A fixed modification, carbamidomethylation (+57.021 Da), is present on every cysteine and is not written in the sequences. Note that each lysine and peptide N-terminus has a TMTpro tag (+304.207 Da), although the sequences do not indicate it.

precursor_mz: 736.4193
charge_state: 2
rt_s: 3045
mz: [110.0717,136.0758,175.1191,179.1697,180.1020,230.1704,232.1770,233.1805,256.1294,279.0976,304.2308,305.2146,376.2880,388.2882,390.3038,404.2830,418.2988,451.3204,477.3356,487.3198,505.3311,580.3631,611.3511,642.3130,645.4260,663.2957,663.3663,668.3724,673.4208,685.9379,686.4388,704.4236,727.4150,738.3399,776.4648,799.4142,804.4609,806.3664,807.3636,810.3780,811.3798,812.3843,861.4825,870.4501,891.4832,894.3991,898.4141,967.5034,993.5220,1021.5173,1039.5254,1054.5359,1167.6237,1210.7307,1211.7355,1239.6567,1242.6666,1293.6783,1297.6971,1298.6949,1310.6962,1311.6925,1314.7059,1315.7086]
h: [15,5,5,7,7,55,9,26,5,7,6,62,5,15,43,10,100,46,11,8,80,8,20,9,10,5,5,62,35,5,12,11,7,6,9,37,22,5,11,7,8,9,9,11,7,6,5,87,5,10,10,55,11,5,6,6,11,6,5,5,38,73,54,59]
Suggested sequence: LSPAMGCK
Reliability: almost certain
Calculated mass: 1470.8184 Da
Bond coverage: 7 of 7
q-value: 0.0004
Protein: Fibronectin type-III domain-containing protein 3A (FNDC3A, Q9Y2H6)
Location: 433-440
Protein's organism: Homo sapiens
Neutral mass: 1470.824 Da
Marked peaks: y1 at 451.3204, y2 at 611.3511, y3 at 668.3724, y4 at 799.4142, y5 at 870.4501, y6 at 967.5034, y7 at 1054.5359, b1 at 418.2988, b2 at 505.3311, b4 at 673.4208, b5 at 804.4609, b6 at 861.4825, b7 at 1021.5173, b2-H2O at 487.3198, a1 at 390.3038, a2 at 477.3356, a4 at 645.4260, a5 at 776.4648, a7 at 993.5220, precursor-H2O++ at 727.4150, int(SPA) at 256.1294, tag ion at 305.2146

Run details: Cells lysed in strong lysis buffer, trypsin digestion, TMT labelling, glycopeptide enrichment with phenylboronic acid beads (glyco proteome), off-line pre-fractionation, nano-LC-MS/MS on Orbitrap (Q Exactive Plus / Exploris 480). Sample conditions: organism: Homo sapiens; influenza A virus; strain: A549; material: cells; fraction: F14. Enzymatic digestion was performed using trypsin. Fragmentation was done with HCD.